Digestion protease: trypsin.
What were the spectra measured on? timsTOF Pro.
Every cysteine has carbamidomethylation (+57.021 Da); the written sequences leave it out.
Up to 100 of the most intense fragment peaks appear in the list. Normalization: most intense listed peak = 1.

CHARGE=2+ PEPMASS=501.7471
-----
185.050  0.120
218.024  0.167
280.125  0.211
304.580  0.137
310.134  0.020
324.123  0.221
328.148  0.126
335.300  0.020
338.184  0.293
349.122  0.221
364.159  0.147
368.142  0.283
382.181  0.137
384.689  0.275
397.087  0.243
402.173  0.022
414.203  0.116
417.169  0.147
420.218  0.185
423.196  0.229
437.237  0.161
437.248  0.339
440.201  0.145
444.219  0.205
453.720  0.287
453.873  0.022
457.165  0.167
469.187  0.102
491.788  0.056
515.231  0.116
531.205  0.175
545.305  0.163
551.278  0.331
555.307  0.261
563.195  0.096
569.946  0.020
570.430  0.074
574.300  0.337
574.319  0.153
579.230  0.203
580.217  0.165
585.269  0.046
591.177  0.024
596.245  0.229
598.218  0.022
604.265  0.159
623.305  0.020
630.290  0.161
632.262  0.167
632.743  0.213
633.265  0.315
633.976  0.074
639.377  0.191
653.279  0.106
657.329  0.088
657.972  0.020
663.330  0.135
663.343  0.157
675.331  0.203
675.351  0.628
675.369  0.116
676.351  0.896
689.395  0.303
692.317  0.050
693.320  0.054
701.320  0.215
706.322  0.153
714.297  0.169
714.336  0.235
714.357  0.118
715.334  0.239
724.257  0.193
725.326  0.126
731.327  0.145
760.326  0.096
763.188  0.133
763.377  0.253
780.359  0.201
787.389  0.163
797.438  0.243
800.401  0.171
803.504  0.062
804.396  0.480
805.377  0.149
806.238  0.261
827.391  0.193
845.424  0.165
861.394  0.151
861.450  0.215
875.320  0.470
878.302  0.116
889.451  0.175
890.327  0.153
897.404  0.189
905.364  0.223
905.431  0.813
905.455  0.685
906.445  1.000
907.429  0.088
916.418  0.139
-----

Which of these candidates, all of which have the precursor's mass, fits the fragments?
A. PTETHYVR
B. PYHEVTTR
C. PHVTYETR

Final answer: A, PTETHYVR. Looking at matched b and y ions, we get 7 for A, 1 for B and 1 for C.

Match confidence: 0.95
Marked peaks:
ion	m/z
y_3	437.248
y_4	574.319
y_5	675.351
y_5^2	338.184
y_6	804.396
y_7	905.455
b_3	328.148
y_3-NH3	420.218
y_7-H2O^2	444.219
b_3-H2O	310.134